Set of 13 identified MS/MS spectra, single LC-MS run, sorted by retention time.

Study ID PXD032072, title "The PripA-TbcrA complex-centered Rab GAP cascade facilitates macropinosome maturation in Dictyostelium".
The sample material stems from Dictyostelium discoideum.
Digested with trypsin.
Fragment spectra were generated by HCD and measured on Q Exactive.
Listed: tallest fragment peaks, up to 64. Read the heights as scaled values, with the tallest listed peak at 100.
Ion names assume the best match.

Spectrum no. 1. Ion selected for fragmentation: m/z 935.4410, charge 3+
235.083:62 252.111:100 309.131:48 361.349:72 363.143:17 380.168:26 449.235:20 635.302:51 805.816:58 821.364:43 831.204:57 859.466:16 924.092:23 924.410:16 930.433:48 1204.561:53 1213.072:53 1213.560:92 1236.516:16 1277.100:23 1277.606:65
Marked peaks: 449.235: y4; 635.302: y6; 821.364: y8; 1204.561: y12; 1213.072: y23(2+); 1277.100: y25(2+); 252.111: b2; 309.131: b3; 380.168: b4; 235.083: b2-17; 363.143: b4-17; 1277.606: y25(2+) 13C
Leading candidate: NHGAPSDEDRHVGDLGNIVADGESNTK - fairly confident
Calculated monoisotopic mass: 2803.2757 Da
Taxon: Dictyostelium discoideum

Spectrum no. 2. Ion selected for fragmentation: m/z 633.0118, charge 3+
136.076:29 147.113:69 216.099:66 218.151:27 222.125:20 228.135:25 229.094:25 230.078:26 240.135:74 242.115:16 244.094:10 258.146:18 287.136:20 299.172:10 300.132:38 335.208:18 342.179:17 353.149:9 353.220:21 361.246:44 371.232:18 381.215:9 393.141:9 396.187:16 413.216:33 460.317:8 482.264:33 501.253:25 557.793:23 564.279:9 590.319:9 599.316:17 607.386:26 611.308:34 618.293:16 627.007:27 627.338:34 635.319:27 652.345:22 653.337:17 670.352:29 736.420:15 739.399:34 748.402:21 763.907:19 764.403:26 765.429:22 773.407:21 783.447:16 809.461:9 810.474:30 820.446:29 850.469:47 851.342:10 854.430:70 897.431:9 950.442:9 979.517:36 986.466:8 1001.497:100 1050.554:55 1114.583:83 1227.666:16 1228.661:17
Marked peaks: 147.113: y1; 218.151: y2; 381.215: y3; 482.264: y4; 611.308: y5; 739.399: y6; 854.430: y7; 1001.497: y8; 501.253: y8(2+); 1114.583: y9; 557.793: y9(2+); 1227.666: y10; 763.907: y13(2+); 820.446: y14(2+); 258.146: b2; 371.232: b3; 599.316: b5; 670.352: b6; 783.447: b7; 240.135: b2-18; 353.220: b3-18; 652.345: b6-18; 765.429: b7-18; 627.007: precursor-18(3+); 627.338: precursor-17(3+); 228.135: int(LN); 229.094: int(NN); 299.172: int(NAI); 300.132: int(NNA); 342.179: int(LNN); 413.216: int(LNNA); 136.076: imm. Y; 764.403: y13(2+) 13C; 1228.661: y10 13C
Leading candidate: EKLNNAILFDKETYAK - confident
Calculated monoisotopic mass: 1895.9993 Da
Taxon: Dictyostelium discoideum
Probable co-eluting peptide: TNAENEFVTIK (2+), giving 216.099: b2; 287.136: b3; 361.246: y3; 460.317: y4; 607.386: y5; 850.469: y7; 979.517: y8; 1050.554: y9

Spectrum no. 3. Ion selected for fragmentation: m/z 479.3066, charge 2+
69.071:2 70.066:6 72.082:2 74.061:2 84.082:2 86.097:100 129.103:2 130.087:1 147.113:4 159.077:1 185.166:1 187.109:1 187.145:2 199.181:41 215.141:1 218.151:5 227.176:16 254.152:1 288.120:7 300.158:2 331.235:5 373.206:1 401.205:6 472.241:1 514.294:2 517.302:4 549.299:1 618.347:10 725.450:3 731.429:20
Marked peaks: 147.113: y1; 218.151: y2; 331.235: y3; 517.302: y5; 618.347: y6; 731.429: y7; 227.176: b2; 129.103: y1-18; 130.087: y1-17; 199.181: a2; 159.077: int(TG); 187.145: int(LT-28); 215.141: int(LT); 288.120: int(TGE); 300.158: int(GEL); 401.205: int(LTGE); 74.061: imm. T; 84.082: imm. K-17; 86.097: imm. L/I
Leading candidate: IILTGELAK - confident
Calculated monoisotopic mass: 956.5906 Da
Taxon: Dictyostelium discoideum

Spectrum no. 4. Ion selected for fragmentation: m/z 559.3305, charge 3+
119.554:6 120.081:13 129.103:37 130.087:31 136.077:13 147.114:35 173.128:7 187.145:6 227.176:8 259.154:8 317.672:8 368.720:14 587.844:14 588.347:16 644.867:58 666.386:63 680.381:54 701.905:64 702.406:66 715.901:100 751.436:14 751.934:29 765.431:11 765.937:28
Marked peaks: 147.114: y1; 368.720: b5(2+); 587.844: b9(2+); 644.867: b10(2+); 680.381: b11(2+); 715.901: b12(2+); 765.431: b13(2+); 129.103: y1-18; 130.087: y1-17; 751.436: y13-18(2+); 751.934: y13-17(2+); 120.081: imm. F; 136.077: imm. Y; 588.347: b9(2+) 13C
Leading candidate: RFYIRPIVENAAVK - fairly confident
Calculated monoisotopic mass: 1674.9570 Da
Taxon: Dictyostelium discoideum

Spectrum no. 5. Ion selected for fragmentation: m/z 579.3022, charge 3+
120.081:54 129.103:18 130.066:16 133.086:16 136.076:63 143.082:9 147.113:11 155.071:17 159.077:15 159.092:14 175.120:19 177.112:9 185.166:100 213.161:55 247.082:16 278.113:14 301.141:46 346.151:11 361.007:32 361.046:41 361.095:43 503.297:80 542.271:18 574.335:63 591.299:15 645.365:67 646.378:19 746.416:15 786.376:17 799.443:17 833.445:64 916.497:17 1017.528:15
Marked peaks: 175.120: y1; 503.297: y5; 574.335: y6; 645.365: y7; 746.416: y8; 833.445: y9; 213.161: b2; 185.166: a2; 143.082: int(AA); 159.092: imm. W
Leading candidate: VLAGGAWTM[Oxidation]STAAGATVR - fairly confident
Calculated monoisotopic mass: 1734.8723 Da
Taxon: Dictyostelium discoideum

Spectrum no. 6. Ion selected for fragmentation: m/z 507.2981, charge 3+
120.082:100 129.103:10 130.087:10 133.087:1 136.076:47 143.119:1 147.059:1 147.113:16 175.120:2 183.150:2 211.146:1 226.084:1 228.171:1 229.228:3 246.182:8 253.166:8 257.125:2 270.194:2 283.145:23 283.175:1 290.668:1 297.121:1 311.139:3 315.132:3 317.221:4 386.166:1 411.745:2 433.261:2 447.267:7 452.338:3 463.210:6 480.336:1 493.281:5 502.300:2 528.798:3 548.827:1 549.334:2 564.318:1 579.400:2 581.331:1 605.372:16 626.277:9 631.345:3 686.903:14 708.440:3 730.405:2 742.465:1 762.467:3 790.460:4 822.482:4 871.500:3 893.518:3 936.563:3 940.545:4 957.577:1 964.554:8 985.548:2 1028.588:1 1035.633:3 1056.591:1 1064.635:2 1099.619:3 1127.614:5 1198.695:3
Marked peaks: 147.113: y1; 246.182: y2; 317.221: y3; 502.300: y5; 631.345: y6; 730.405: y7; 940.545: y9; 548.827: y10(2+); 605.372: y11(2+); 686.903: y12(2+); 311.139: b2; 290.668: b4(2+); 790.460: b6; 129.103: y1-18; 130.087: y1-17; 228.171: y2-18; 283.145: a2; 762.467: a6; 183.150: int(PI-28); 211.146: int(PI); 257.125: int(NAA); 270.194: int(IR); 297.121: int(ENA-18); 315.132: int(ENA); 386.166: int(ENAA); 433.261: int(YIR); 120.082: imm. F; 136.076: imm. Y; 549.334: y10(2+) 13C
Leading candidate: FYIRPIVENAAVK - confident
Calculated monoisotopic mass: 1518.8558 Da
Taxon: Dictyostelium discoideum

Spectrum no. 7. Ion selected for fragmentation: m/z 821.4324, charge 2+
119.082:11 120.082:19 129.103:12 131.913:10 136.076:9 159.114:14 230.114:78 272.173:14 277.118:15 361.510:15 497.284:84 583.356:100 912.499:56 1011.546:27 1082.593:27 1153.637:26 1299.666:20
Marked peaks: 272.173: y2; 583.356: y5; 1299.666: y12; 230.114: b2
Leading candidate: TQISQDIASDPTLPR - fairly confident
Calculated monoisotopic mass: 1640.8370 Da
Taxon: Dictyostelium discoideum

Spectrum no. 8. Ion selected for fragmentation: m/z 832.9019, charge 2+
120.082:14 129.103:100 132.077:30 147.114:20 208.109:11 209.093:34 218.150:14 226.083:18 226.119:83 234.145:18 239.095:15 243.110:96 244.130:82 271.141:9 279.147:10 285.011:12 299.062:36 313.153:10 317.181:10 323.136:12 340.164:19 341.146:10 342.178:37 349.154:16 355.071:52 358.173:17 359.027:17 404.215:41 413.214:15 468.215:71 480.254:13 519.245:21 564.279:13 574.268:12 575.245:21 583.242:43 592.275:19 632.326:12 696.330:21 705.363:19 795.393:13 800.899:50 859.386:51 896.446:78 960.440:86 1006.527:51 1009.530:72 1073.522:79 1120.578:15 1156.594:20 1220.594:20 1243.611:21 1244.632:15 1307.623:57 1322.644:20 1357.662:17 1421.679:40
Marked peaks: 147.114: y1; 234.145: y2; 468.215: y4; 583.242: y5; 696.330: y6; 859.386: y7; 960.440: y8; 1073.522: y9; 1220.594: y10; 1307.623: y11; 1421.679: y12; 244.130: b2; 358.173: b3; 592.275: b5; 705.363: b6; 129.103: y1-18; 317.181: y3-64; 404.215: y4-64; 519.245: y5-64; 632.326: y6-64; 795.393: y7-64; 896.446: y8-64; 1009.530: y9-64; 1156.594: y10-64; 1357.662: y12-64; 226.119: b2-18; 340.164: b3-18; 341.146: b3-17; 574.268: b5-18; 575.245: b5-17; 564.279: a5; 800.899: precursor-64(2+); 349.154: int(NSF); 120.082: imm. F
Leading candidate: DKNSFITYLDSM[Oxidation]SK - confident
Calculated monoisotopic mass: 1663.7763 Da
Taxon: Dictyostelium discoideum
Probable co-eluting peptide: NQVAMNPTNTIFDAK (2+), giving 218.150: y2; 243.110: b2; 342.178: b3; 413.214: b4; 1006.527: y9; 1322.644: y12

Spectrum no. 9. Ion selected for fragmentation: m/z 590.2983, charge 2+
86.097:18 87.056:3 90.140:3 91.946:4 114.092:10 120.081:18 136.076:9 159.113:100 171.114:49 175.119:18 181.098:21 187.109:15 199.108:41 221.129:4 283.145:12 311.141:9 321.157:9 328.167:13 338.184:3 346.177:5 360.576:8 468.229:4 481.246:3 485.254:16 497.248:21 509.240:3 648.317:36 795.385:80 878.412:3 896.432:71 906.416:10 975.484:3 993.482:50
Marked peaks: 175.119: y1; 338.184: y2; 485.254: y3; 648.317: y4; 795.385: y5; 896.432: y6; 993.482: y7; 497.248: y7(2+); 187.109: b2; 321.157: y2-17; 468.229: y3-17; 975.484: y7-18; 159.113: a2; 171.114: int(PT-28); 181.098: int(PT-18); 199.108: int(PT); 283.145: int(FY-28); 311.141: int(FY); 328.167: int(PTF-18); 346.177: int(PTF); 509.240: int(PTFY); 120.081: imm. F; 136.076: imm. Y
Leading candidate: SVPTFYFYR - confident
Calculated monoisotopic mass: 1178.5760 Da
Taxon: Dictyostelium discoideum

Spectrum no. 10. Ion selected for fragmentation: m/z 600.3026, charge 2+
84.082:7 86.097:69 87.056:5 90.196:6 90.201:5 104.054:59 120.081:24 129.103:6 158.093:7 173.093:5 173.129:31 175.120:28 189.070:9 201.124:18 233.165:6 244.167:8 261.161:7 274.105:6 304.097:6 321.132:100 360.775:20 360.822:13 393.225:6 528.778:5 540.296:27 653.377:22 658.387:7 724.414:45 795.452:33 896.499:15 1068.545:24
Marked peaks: 175.120: y1; 393.225: y3; 540.296: y4; 653.377: y5; 724.414: y6; 795.452: y7; 896.499: y8; 1068.545: y10; 189.070: b2; 304.097: b3; 158.093: y1-17; 173.093: int(TA); 233.165: int(IF-28); 261.161: int(IF); 274.105: int(GDT); 86.097: imm. L/I; 104.054: imm. M; 120.081: imm. F
Leading candidate: MGDTAAIFFAR - confident
Calculated monoisotopic mass: 1198.5805 Da

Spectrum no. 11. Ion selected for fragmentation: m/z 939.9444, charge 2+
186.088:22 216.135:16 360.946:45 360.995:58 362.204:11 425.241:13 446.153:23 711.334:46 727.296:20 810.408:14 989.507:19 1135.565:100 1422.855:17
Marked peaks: 362.204: y3; 711.334: y6; 810.408: y7; 1135.565: y10; 186.088: b2; 727.296: b7-17; 216.135: int(SK); 425.241: int(PDLV); 446.153: int(NTDD)
Leading candidate: NANTDDIPDLVSFDSKQ - fairly confident
Calculated monoisotopic mass: 1877.8643 Da
Taxon: Dictyostelium discoideum

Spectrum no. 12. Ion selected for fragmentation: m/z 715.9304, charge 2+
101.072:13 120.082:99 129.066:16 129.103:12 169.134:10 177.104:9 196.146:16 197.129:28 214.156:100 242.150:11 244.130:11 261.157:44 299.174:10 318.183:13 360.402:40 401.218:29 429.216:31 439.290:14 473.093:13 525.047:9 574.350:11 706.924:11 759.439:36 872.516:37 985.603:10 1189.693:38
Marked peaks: 261.157: y2; 574.350: y5; 759.439: y7; 872.516: y8; 985.603: y9; 1189.693: y11; 242.150: b2; 299.174: b3; 129.103: y1-18; 244.130: y2-17; 429.216: b4-17; 101.072: a1; 214.156: a2; 706.924: precursor-18(2+); 318.183: int(IGF); 120.082: imm. F
Leading candidate: QIGFLLGQSLINK - confident
Calculated monoisotopic mass: 1429.8293 Da
Taxon: Dictyostelium discoideum

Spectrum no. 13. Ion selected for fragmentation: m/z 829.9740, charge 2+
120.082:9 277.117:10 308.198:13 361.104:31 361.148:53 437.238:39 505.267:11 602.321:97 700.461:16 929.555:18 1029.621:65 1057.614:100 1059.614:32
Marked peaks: 505.267: y4; 602.321: y5; 700.461: b6; 929.555: b8; 1057.614: b9; 277.117: y2-18; 1029.621: a9; 308.198: int(PPL); 437.238: int(PPLE); 120.082: imm. F
Leading candidate: RFGLLLTQQPPLEF - fairly confident
Calculated monoisotopic mass: 1657.9192 Da
Taxon: Dictyostelium discoideum